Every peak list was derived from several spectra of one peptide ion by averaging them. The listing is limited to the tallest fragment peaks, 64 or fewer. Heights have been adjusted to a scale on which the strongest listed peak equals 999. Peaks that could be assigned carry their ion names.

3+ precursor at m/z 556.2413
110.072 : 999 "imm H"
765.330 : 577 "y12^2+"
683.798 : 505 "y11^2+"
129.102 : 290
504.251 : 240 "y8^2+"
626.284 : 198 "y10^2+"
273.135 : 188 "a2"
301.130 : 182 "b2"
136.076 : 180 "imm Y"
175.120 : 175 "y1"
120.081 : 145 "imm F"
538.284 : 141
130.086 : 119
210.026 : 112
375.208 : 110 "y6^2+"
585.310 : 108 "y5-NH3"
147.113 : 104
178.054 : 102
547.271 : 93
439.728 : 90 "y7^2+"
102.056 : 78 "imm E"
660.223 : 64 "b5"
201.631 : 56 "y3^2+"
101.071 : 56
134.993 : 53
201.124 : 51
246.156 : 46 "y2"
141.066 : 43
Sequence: HYDEDEEFAERAR, probability 99%
Modifications: none
Elemental formula: C70H99N21O27
Calculated mass: 1665.7019 Da
Explained intensity: 77%
Protein match: Arginine--tRNA ligase (argS, P11875)
Location: 199-211
Residues the ladder does not order: E4-D5, F8-E10

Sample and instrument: In terms of species, the sample is from Escherichia coli. Fragmentation used: HCD.